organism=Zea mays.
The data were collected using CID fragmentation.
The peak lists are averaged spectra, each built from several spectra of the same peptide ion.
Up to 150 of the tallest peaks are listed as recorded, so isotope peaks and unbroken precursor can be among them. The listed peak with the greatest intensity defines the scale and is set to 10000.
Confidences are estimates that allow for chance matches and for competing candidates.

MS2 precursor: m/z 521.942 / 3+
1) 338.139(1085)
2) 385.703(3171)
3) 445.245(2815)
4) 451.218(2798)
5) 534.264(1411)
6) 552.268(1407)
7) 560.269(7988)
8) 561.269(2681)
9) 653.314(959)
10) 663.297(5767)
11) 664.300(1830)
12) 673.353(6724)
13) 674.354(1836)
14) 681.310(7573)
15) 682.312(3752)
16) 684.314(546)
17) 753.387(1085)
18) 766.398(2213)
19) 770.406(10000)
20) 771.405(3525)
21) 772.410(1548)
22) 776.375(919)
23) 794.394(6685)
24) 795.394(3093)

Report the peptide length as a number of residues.
14 residues.

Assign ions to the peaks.
b3+ (338.139), y7++ (385.703), y4+ (445.245), b4+ (451.218), b5-H2O+ (534.264), b5+ (552.268), y5+ (560.269), y5+ M+1 (561.269), a6+ (653.314), b6-H2O+ (663.297), b6-H2O+ M+1 (664.300), y6+ (673.353), y6+ M+1 (674.354), b6+ (681.310), b6+ M+1 (682.312), y7-NH3+ (753.387), a7+ (766.398), y7+ (770.406), y7+ M+1 (771.405), y7+ M+2 (772.410), b7-H2O+ (776.375), b7+ (794.394), b7+ M+1 (795.394)

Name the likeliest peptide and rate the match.
EAHITELPLDNGVR (high, 99%)

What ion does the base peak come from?
The peak at m/z 770.406 is assigned to y7+, which represents the last 7 residues (PLDNGVR), charge 1+.

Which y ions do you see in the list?
y4, y5, y6 and y7.